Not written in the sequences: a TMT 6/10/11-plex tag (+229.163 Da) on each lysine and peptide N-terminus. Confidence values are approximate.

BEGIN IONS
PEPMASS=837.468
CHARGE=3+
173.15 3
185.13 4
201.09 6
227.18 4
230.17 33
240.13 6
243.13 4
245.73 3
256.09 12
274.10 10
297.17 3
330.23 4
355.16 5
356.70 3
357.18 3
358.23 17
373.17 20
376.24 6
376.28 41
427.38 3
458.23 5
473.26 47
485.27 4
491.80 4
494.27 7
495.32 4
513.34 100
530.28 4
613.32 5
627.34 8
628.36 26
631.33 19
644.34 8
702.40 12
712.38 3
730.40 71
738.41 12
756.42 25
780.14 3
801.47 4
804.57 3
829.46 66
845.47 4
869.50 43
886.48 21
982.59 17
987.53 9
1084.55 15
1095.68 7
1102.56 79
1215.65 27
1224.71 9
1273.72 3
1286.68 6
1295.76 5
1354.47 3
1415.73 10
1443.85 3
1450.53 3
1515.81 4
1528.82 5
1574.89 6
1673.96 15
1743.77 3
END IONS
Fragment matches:
185.13	internal LA
201.09	internal AE
227.18	internal LL
230.17	cleaved tag
243.13	internal EL
256.09	internal N(deam)GT-H2O
274.10	internal N(deam)GT
330.23	a1
357.18	internal LQD
358.23	b1
373.17	internal N(deam)GTV
376.28	y1
473.26	b2
491.80	y6^2
495.32	y2-H2O
513.34	y2
530.28	b3
613.32	b4-H2O
628.36	y3
631.33	b4
702.40	a5
712.38	b5-H2O
730.40	b5
738.41	y4-H2O
756.42	y4
801.47	a6
829.46	b6
869.50	y5
886.48	b7
982.59	y6
987.53	b8
1084.55	b9-H2O
1095.68	y7
1102.56	b9
1215.65	b10
1224.71	y8
1286.68	b11
1295.76	y9
1415.73	b12
1528.82	b13
Top hit: QN(deam)GTVVGTDLAELLLQDHK (prob. 0.99)
Chemical formula: C104[13C]8H186N26[15N]2O36 | Theoretical neutral mass: 2509.3794 Da | Bond coverage: 18 of 18 | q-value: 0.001 | Residues whose order the peaks leave open: none

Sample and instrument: The specimen is from Canis lupus familiaris. The sample: strain: MDCK-II. Proteins were cut into peptides with trypsin. Mass spectrometer used: Orbitrap Fusion Lumos.